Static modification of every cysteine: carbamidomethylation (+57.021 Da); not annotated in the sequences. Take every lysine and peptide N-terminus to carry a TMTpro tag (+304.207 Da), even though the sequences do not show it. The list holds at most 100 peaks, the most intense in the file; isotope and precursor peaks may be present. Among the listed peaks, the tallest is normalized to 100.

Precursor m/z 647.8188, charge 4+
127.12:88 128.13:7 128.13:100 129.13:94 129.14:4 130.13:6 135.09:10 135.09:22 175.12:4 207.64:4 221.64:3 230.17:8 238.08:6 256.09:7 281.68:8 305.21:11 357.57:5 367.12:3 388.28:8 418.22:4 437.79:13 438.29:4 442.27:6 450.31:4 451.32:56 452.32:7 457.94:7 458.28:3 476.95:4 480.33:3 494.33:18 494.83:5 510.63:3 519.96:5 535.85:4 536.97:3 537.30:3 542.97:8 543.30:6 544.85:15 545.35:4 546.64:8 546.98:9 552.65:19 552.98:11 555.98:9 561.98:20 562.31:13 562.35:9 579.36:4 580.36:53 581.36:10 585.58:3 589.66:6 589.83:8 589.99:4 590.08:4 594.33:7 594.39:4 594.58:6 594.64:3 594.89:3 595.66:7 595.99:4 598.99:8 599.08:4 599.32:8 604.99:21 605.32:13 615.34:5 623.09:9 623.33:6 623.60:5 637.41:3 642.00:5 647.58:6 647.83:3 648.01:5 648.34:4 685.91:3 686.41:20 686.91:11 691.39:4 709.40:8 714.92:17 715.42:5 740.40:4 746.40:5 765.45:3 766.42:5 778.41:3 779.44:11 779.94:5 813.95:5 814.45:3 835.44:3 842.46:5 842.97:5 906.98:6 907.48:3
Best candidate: HKLTVS[Phospho]DGES[Phospho]GEEK, probability 98%
Mods: phosphorylation on S6 and phosphorylation on S10
Calculated mass: 2587.2754 Da
Precursor error: -11.3 ppm
Cleavages seen: 9 of 13
From protein: Transcriptional regulator ATRX (ATRX, P46100)
Protein's organism: Homo sapiens
Measured neutral mass: 2587.246 Da
Residues the ladder does not order: S6-S10
Ion assignments: 451.32 -> y(1); 580.36 -> y(2); 709.40 -> y(3); 766.42 -> y(4); 442.27 -> b(1); 221.64 -> b(1)++; 437.79 -> b(2)++; 494.33 -> b(3)++; 544.85 -> b(4)++; 594.39 -> b(5)++; 562.35 -> y(2)-H2O; 281.68 -> y(2)-H2O++; 691.39 -> y(3)-H2O; 835.44 -> y(5)-H3PO4; 418.22 -> y(5)-H3PO4++; 535.85 -> b(4)-H2O++; 686.41 -> b(7)-H3PO4++; 714.92 -> b(8)-H3PO4++; 779.44 -> b(9)-H3PO4++; 623.33 -> parent-H3PO4++++; 305.21 -> cleaved tag; 127.12 -> reporter; 128.13 -> reporter; 128.13 -> reporter; 129.13 -> reporter; 129.14 -> reporter; 130.13 -> reporter; 438.29 -> b(2)++ iso1; 452.32 -> y(1) iso1; 494.83 -> b(3)++ iso1; 545.35 -> b(4)++ iso1; 581.36 -> y(2) iso1; 594.89 -> b(5)++ iso1; 686.91 -> b(7)-H3PO4++ iso1; 715.42 -> b(8)-H3PO4++ iso1; 779.94 -> b(9)-H3PO4++ iso1

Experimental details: Organisms in this study: Homo sapiens and Bos taurus. Tryptic digests labelled with TMTpro, quenched/treated with Tris, hydroxylamine or methylamine (or methanol, ammonium hydroxide for protein mix, 3 h); channels pooled and phosphopeptides enriched with magnetic Zr IMAC beads; LC-MS/MS on Orbitrap Ascend. Digestion of the proteins employed trypsin. Note that the data were acquired on Orbitrap Ascend with HCD fragmentation.